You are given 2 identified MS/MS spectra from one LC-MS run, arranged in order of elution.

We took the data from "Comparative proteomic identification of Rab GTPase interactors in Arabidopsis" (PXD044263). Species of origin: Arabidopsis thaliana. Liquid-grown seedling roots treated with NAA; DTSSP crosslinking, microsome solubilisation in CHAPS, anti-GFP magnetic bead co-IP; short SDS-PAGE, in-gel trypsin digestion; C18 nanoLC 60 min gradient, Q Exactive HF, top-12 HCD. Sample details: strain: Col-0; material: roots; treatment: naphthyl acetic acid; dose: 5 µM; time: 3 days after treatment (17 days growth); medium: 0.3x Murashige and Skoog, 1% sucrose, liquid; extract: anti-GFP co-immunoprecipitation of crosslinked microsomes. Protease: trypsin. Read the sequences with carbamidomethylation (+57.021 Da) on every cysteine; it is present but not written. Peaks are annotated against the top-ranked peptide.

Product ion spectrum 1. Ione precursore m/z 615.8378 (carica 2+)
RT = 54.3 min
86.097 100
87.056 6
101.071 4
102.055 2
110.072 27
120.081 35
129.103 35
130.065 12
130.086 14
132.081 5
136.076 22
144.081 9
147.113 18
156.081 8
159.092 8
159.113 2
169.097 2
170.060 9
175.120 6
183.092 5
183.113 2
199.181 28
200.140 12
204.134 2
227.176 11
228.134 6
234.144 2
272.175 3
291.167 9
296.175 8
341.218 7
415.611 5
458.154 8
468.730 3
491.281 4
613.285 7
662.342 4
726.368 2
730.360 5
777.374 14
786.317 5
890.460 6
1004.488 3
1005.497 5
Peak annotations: 86.097: imm. L/I, 87.056: imm. N, 129.103: y1-H2O, 130.086: y1-NH3, 147.113: y1, 199.181: a2, 200.140: internal-LN-CO, 204.134: y2, 227.176: b2, 228.134: internal-LN, 291.167: y3, 341.218: b3, 491.281: y5, 662.342: y7, 777.374: y8, 890.460: y9
Ranking:
#1 ILNLN(+0.98)GNSLSGK [high]
Modified residues: deamidation on N5
Intensity explained: 56%
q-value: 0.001

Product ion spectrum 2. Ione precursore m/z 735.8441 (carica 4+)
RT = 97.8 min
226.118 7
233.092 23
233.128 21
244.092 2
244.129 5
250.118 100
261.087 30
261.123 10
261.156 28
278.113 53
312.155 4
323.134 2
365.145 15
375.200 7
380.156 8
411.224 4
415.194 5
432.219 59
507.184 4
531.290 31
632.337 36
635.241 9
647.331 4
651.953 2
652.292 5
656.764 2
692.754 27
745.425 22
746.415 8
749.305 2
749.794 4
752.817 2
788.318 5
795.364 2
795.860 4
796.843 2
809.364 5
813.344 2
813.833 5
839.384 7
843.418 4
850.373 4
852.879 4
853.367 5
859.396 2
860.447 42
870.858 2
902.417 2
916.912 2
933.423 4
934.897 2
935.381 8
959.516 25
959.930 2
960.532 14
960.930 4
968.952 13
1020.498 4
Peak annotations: 233.128: internal-PY-CO, 244.092: internal-DQ, 244.129: y2-NH3, 250.118: a2, 261.087: b2-NH3, 261.123: internal-PY, 261.156: y2, 278.113: b2, 365.145: b3, 375.200: y3, 415.194: y4-NH3, 432.219: y4, 531.290: y5, 632.337: y6, 745.425: y7, 788.318: b6, 813.344: b13++, 843.418: y8-NH3, 860.447: y8, 870.858: b14++, 934.897: b15++, 959.516: y9
Ranking:
#1 NYSPYYNTIDDLKDQIVDLTVGNNK with a calcium ion in place of two protons (+37.947 Da) (unlocalised) [fairly high]